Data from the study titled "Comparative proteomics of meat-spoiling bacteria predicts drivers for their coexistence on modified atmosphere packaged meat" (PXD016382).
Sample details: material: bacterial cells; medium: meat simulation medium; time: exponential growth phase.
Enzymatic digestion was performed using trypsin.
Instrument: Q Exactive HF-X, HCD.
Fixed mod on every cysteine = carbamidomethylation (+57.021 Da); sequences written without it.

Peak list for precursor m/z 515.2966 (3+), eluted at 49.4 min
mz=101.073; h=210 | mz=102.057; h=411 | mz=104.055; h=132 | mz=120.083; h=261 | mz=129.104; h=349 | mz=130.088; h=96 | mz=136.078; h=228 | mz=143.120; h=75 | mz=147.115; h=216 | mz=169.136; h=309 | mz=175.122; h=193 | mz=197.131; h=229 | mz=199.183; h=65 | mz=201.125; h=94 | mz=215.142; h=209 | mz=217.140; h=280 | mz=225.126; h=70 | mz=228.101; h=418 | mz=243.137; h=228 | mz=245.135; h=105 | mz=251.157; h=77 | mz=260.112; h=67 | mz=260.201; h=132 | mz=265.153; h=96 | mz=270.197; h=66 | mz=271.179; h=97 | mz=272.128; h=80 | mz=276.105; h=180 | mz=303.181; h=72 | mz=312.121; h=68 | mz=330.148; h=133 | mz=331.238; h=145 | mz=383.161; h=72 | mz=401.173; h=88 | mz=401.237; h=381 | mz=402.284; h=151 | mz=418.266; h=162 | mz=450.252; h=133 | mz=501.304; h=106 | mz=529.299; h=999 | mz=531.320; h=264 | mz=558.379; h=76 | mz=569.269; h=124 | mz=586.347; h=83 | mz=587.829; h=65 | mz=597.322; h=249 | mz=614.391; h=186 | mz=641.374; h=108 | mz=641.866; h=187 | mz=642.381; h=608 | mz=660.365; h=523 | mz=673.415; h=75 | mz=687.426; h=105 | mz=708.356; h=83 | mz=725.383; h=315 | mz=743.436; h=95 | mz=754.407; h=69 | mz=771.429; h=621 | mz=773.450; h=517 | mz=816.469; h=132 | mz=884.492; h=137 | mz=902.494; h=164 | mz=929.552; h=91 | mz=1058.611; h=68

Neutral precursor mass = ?
1542.868 Da, obtained as 3 × (m/z − 1.00728).

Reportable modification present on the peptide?
No, none to report.

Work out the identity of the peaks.
y1+ +K at 147.115 | y2+ +L at 260.201 | y3+ +A at 331.238 | y5+ +EA at 531.320 | y6+ +E at 660.365 | y7+ +I at 773.450 | y8+ +E at 902.494 | b2+ +RL at 270.197 | b3+ +M at 401.237 | b3++ at 201.125 | b4+ +Q at 529.299 | b4++ at 265.153 | b5+ +L at 642.381 | b6+ +E at 771.429 | y1-H2O+ at 129.104 | y1-NH3+ at 130.088 | b6-NH3+ at 754.407 | a4+ at 501.304 | a5+ at 614.391 | a6+ at 743.436 | internal LE-CO at 215.142 | internal LM-CO at 217.140 | internal LE-H2O at 225.126 | internal LE at 243.137 | internal LM at 245.135 | internal MQ at 260.112 | internal EAA at 272.128 | internal EEAA at 401.173 | Imm-Q at 101.073 | Imm-E at 102.057 | Imm-M at 104.055

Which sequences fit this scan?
{"RLMQLEIEEAALK": 0.99}

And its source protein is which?
Chaperone protein ClpB (clpB, A0A5F0MCG8, Carnobacterium divergens), residues 420 to 432; it is shared, with other genes numbering 1.

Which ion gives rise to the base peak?
The peak at m/z 529.299 belongs to b4+, i.e. the first 4 residues (RLMQ), charge 1+.

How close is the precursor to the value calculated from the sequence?
Calculated m/z 515.2886 implies an error of +15.5 ppm.

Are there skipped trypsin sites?
1 (after R1).